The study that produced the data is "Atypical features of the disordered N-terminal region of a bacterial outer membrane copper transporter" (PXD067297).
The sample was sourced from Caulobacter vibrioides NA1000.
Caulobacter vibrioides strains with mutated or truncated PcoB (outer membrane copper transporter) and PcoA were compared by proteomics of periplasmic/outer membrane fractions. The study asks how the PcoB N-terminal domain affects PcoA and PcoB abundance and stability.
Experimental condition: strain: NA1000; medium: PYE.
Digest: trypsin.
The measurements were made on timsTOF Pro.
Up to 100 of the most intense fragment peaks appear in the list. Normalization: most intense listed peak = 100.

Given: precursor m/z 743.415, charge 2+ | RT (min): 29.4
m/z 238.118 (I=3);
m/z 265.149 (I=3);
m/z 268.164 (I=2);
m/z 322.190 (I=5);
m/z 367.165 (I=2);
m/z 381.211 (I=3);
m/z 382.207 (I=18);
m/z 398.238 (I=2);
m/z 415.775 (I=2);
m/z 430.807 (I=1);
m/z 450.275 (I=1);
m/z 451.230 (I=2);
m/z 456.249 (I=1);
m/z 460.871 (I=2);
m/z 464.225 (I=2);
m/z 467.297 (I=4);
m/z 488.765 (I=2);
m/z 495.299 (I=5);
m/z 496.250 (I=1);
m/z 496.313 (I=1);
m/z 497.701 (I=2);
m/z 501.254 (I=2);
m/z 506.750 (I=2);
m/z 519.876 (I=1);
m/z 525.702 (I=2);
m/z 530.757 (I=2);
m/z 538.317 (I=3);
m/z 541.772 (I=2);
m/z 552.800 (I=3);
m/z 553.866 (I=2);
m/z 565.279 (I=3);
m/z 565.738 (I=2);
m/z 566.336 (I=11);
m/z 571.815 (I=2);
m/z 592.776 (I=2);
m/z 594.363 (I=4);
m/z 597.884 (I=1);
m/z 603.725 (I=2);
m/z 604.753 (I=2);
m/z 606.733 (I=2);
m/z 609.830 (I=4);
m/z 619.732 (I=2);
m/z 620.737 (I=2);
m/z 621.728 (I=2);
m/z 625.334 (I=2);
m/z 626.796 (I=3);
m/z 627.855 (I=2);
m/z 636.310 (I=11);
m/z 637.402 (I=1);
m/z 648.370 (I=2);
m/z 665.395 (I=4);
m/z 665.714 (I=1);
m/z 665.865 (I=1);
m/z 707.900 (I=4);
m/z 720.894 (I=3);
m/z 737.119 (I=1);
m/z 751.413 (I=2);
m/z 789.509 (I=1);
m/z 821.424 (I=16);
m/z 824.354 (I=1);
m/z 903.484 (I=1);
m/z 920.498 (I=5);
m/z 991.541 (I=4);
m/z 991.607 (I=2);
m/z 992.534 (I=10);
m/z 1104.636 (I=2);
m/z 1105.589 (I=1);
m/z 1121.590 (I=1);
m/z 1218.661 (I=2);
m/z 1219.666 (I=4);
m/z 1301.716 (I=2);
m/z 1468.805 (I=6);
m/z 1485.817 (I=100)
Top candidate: APVNIAVK(cam)ANEFR
Confidence in the match: 0.90
Also possible: none close
Modifications: carbamidomethylation on K8; Matched intensity: 66%; Cleavages seen: 10 of 12; Species: Caulobacter vibrioides; Stretches of unproven order: P2-V3, F12-R13
Assignments: b3 = 268.16, y2 = 322.19, b4 = 382.21, int. VNIA = 398.24, y3 = 451.23, a5 = 467.30, b5 = 495.30, y4 = 565.28, b6 = 566.34, int. PVNIAV = 594.36, y10 2+ = 609.83, y5 = 636.31, a7 = 637.40, b7-NH3 = 648.37, b7 = 665.40, y12 2+ = 707.90, y6 = 821.42, y7-NH3 = 903.48, y7 = 920.50, y8 = 991.54, y9 = 1104.64, y10 = 1218.66, precursor = 1485.82